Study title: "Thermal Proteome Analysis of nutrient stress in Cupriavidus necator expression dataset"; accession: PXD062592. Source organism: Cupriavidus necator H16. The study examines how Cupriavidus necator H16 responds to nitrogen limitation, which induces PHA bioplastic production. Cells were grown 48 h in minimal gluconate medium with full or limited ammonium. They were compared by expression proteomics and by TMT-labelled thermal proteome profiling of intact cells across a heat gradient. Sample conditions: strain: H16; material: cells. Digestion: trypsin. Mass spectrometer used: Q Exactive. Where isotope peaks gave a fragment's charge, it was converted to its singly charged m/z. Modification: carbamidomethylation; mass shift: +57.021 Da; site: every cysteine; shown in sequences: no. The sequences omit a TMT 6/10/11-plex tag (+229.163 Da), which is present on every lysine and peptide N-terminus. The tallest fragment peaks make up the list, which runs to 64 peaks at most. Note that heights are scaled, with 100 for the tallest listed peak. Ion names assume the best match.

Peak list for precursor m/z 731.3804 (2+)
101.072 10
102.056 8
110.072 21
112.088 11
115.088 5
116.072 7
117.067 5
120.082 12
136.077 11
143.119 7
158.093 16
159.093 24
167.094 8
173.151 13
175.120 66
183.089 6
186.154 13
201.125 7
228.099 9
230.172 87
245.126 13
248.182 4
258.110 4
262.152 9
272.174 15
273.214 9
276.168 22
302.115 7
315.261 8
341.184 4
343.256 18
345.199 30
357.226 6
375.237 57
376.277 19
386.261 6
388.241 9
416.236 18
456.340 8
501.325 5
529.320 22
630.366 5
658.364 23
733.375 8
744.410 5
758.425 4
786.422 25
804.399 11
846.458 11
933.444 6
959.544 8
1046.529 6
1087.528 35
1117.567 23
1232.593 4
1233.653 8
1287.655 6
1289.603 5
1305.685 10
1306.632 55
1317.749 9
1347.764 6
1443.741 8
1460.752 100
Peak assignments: y1 at 175.12, y2 at 262.15, y3 at 375.24, y6 at 804.40, y7 at 933.44, y8 at 1046.53, y9 at 1117.57, b1 at 345.20, b2 at 416.24, b3 at 529.32, b4 at 658.36, b5 at 786.42, b7 at 1087.53, b9 at 1287.66, y1-NH3 at 158.09, y2-NH3 at 245.13, y3-H2O at 357.23, a2 at 388.24, a3 at 501.33, a4 at 630.37, a5 at 758.43, int IS at 201.13, int EQ at 258.11, int WD at 302.12, Imm-Q at 101.07, Imm-E at 102.06, Imm-R-NH3 at 112.09, Imm-W at 159.09, intact tag at 230.17
First choice: DALEQWDISR 99%
Mods: only the fixed ones
Chemical formula: C61[13C]4H101N16[15N]O21
Error: -0.0 ppm
Explained intensity: 54%
Cleavages seen: 8 of 9
Protein match: Dihydroxy-acid dehydratase (ilvD, Q0K4J3)
Order not fixed by the main ion series: W6-D7